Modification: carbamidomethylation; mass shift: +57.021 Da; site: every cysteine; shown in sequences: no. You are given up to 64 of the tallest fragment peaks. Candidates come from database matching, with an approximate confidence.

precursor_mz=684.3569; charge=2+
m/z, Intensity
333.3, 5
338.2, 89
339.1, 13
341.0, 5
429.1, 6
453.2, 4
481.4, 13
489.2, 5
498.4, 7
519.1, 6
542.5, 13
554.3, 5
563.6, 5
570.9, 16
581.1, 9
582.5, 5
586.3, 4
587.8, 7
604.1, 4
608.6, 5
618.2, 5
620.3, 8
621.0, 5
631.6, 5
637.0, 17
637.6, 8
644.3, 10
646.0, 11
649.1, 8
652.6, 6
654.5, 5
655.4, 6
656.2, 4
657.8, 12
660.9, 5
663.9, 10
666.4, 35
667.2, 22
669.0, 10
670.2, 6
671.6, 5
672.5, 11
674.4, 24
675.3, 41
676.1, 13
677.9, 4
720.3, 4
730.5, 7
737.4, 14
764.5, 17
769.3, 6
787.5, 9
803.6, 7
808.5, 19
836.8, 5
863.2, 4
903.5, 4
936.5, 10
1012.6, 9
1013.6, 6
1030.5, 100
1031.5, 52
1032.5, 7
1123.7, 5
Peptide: AGVGFQAGVKDYR
Chance of being right: 99%
Elemental formula: C61H94N18O18
Calculated monoisotopic mass: 1366.6993 Da
Precursor mass error: -0.1 ppm
Backbone bonds with an ion: 10 of 12
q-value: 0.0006
Observed mass: 1366.699 Da
Stretches of unproven order: G8-V9, Y12-R13
Explained peaks: y2 = 338.2 | y3 = 453.2 | y9++ = 542.5 | y10++ = 570.9 | y11++ = 620.3 | y12++ = 649.1 | precursor-H2O++ = 675.3 | y6-NH3 = 720.3 | y6 = 737.4 | b9-H2O = 769.3 | b9 = 787.5 | y7 = 808.5 | y8 = 936.5 | b11-H2O = 1012.6 | b11 = 1030.5 | b11 iso1 = 1031.5

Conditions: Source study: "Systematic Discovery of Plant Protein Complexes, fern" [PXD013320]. The sample derives from Ceratopteris richardii. Conditions of this sample: run type: fraction series; material: frond extract; extract: native extract, size exclusion chromatography. The proteins were cleaved with trypsin. Instrument of acquisition: Orbitrap Fusion. Fragment m/z values are accurate only to about 0.5.